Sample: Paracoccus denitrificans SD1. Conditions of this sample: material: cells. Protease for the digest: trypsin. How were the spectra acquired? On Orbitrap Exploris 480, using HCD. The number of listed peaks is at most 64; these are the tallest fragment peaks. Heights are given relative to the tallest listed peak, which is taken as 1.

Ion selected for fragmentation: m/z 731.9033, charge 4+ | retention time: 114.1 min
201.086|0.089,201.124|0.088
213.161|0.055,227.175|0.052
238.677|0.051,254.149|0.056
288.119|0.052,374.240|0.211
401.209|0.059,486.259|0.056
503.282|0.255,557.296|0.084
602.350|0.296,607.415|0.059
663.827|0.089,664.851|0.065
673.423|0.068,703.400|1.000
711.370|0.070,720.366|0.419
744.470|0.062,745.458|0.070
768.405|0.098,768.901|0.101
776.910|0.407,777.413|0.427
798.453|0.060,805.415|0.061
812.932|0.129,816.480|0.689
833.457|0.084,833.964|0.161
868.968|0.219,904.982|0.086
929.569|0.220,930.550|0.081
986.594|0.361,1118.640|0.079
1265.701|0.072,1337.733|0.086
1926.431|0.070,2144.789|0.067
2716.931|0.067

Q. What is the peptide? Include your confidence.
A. ISAEANLQLAHYQLLAAMGLLTVENLK [near certain]

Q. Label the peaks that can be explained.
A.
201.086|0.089 int AE,201.124|0.088 b2
213.161|0.055 ?,227.175|0.052 int LL
238.677|0.051 ?,254.149|0.056 b3-18
288.119|0.052 int SAE,374.240|0.211 y3
401.209|0.059 b4,486.259|0.056 y4-17
503.282|0.255 y4,557.296|0.084 ?
602.350|0.296 y5,607.415|0.059 ?
663.827|0.089 ?,664.851|0.065 ?
673.423|0.068 ?,703.400|1.000 y6
711.370|0.070 b13-18^2,720.366|0.419 b13^2
744.470|0.062 ?,745.458|0.070 ?
768.405|0.098 b14-17^2,768.901|0.101 b14-17^2+i
776.910|0.407 b14^2,777.413|0.427 b14^2+i
798.453|0.060 y15-18^2,805.415|0.061 ?
812.932|0.129 ?,816.480|0.689 y7
833.457|0.084 b15^2,833.964|0.161 b15^2+i
868.968|0.219 b16^2,904.982|0.086 ?
929.569|0.220 y8,930.550|0.081 ?
986.594|0.361 y9,1118.640|0.079 ?
1265.701|0.072 ?,1337.733|0.086 ?
1926.431|0.070 ?,2144.789|0.067 ?
2716.931|0.067 ?